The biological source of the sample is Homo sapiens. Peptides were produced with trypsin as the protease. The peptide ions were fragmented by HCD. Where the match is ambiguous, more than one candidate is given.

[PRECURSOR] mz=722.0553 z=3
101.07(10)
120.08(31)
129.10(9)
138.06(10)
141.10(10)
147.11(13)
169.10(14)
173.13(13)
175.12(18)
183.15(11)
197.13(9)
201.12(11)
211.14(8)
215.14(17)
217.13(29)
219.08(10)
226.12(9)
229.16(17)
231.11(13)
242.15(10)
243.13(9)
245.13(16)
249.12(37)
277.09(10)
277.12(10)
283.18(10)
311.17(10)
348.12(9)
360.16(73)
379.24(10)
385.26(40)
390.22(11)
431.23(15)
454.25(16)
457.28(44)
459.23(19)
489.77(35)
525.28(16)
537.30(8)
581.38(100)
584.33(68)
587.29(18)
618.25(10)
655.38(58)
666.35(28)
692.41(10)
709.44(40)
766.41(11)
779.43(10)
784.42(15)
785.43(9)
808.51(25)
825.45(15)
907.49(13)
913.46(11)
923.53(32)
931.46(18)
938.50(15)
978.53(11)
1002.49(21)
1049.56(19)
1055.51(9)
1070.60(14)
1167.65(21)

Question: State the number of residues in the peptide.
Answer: It has 22 residues.

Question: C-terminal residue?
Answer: K = lysine.

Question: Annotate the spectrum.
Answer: 655.38 y7, 457.28 y5, 666.35 b7, 1002.49 y10, 1049.56 b11, 931.46 y9, 229.16 y2-NH3, 784.42 y8, 938.50 y10-CH4SO, 169.10 b2, 147.11 y1, 907.49 b9, 978.53 b10, 766.41 y8-H2O, 913.46 y9-H2O, 141.10 a2, 779.43 b8, 101.07 Imm-Q, 379.24 b4, 311.17 internal-PGGV, 129.10 y1-H2O, 348.12 internal-AM[Oxidation]E, 537.30 b6

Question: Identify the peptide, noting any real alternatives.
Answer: PAPLSAELQAALAM[Oxidation]EPTPGGVK
Estimated probability: 99%

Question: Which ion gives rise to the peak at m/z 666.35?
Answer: The m/z 666.35 peak is b7, meaning the first 7 residues (PAPLSAE), charge 1+.

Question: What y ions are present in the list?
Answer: y1, y5, y7, y8, y9 and y10.

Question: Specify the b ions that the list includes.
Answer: b2, b4, b6, b7, b8, b9, b10 and b11.